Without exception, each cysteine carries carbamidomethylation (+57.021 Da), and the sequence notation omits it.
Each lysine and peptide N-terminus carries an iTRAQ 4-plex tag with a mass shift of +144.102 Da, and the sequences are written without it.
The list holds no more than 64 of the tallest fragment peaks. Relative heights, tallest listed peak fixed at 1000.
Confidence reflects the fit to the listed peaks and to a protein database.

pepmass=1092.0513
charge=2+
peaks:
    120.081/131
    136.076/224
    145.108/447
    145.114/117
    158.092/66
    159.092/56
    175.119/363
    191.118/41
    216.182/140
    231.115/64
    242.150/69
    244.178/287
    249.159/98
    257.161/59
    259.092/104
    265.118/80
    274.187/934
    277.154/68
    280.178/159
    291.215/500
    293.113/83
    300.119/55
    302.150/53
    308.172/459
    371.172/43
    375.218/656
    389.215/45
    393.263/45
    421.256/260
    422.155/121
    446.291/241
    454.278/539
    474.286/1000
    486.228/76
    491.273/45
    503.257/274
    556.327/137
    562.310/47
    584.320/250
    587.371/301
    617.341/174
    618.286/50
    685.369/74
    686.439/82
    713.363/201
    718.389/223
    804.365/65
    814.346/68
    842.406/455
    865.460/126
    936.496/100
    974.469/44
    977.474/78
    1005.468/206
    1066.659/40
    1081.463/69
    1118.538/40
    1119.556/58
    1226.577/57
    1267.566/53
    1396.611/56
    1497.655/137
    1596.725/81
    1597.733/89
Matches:
#1 VMVIVTESVNYWDNDVR (confidence 0.99)
Calculated mass: 2182.0850 Da
Explained intensity: 52%
Bonds covered: 14 of 16
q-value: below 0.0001
Protein match: Patched domain-containing protein 3 (Ptchd3, Q0EEE2)
Residues: 613-629
Taxon: Mus musculus
Precursor neutral mass: 2182.088 Da
Residues the ladder does not order: S8-V9, N10-Y11
Ion assignments: b3 at 474.29; y2 at 274.19; b2 at 375.22; cleaved tag at 145.11; y1 at 175.12; b4 at 587.37; b1 at 244.18; y4 at 503.26; a3 at 446.29; immonium Y at 136.08; a1 at 216.18; y12 at 1497.66; y13 iso1 at 1597.73; b5 at 686.44; y13 at 1596.73; y4-NH3 at 486.23; y8 at 1081.46; y1-NH3 at 158.09; y6 at 804.37; internal MV at 231.12; y2-NH3 at 257.16; immonium W at 159.09; y11 at 1396.61; y10 at 1267.57; y5 at 618.29; y3 at 389.22

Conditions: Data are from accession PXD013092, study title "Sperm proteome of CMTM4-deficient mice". Biological source: Mus musculus. The sample: material: sperm; itraq mix: Cmtm4 knockout and wild type. The protein sample was treated with trypsin for digestion. The instrument was Q Exactive.